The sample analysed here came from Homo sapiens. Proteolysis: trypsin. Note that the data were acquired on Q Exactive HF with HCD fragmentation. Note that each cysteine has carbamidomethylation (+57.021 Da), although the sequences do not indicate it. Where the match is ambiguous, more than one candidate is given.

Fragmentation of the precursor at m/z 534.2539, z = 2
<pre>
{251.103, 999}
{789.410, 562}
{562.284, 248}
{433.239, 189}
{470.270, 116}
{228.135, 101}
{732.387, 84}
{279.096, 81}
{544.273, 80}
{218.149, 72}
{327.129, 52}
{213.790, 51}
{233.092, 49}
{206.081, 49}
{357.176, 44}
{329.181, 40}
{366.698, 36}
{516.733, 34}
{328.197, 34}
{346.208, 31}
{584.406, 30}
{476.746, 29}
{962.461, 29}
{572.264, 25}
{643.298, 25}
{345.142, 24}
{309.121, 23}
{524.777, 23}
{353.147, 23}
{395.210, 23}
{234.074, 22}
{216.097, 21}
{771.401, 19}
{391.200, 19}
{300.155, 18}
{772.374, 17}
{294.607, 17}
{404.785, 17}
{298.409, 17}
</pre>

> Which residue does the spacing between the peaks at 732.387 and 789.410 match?
It works out to 57.023, which fits glycine (G) (residue mass 57.021).

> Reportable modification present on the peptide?
Yes, the peptide carries acetylation on K4.

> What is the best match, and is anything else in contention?
DYGK(ac)ESQAK
Reliability: 99%
Other candidates: none close

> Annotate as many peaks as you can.
y2 at 218.149, y3 at 346.208, y4 at 433.239, y5 at 562.284, y6 at 732.387, y6^2+ at 366.698, y7 at 789.410, y7^2+ at 395.210, y8^2+ at 476.746, b2 at 279.096, y3-18 at 328.197, y3-17 at 329.181, y5-18 at 544.273, y7-18 at 771.401, y7-17 at 772.374, a2 at 251.103, internal-SQ at 216.097, internal-GK(ac) at 228.135, internal-K(ac)E at 300.155, internal-ESQ-18 at 327.129, internal-ESQ at 345.142, internal-GK(ac)E at 357.176, internal-YGK(ac) at 391.200

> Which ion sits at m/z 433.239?
m/z 433.239 is identified as y4, representing the last 4 residues (SQAK), charge 1+.